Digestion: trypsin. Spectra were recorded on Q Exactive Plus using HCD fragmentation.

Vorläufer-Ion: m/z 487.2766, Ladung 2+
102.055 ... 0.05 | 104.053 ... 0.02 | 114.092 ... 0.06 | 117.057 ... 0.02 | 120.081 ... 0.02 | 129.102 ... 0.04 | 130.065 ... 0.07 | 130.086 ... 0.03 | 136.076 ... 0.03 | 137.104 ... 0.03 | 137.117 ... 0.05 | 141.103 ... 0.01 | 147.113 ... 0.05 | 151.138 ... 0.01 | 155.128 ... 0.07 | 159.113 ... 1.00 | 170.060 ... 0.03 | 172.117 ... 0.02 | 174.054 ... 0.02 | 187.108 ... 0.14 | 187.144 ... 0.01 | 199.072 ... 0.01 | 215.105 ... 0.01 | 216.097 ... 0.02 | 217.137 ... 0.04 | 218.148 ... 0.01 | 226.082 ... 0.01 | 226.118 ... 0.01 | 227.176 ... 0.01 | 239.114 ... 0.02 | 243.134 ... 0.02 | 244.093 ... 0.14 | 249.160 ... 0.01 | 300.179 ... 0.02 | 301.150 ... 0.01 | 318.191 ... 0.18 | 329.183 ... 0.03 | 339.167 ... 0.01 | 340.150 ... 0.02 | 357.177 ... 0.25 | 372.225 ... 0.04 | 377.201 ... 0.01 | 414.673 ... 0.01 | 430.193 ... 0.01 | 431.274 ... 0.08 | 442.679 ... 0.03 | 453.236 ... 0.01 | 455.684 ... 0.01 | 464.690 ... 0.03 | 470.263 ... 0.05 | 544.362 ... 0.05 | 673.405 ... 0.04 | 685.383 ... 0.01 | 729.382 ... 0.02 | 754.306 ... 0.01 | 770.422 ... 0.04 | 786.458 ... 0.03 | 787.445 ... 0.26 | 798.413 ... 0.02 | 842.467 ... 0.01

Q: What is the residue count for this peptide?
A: Number of residues: 8.

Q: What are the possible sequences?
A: SVNELIYK(+8.01) [99%]

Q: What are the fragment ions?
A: 102.055 = immonium E; 136.076 = immonium Y; 137.117 = y1-H2O+; 155.128 = y1+; 159.113 = a2+; 187.108 = b2+; 216.097 = internal NE-CO; 226.082 = internal NE-H2O; 227.176 = internal LI; 243.134 = internal EL; 244.093 = internal NE; 300.179 = y2-H2O+; 301.150 = b3+; 318.191 = y2+; 339.167 = internal NEL-H2O; 357.177 = internal NEL; 430.193 = b4+; 431.274 = y3+; 470.263 = internal NELI; 544.362 = y4+; 673.405 = y5+; 770.422 = y6-NH3+; 787.445 = y6+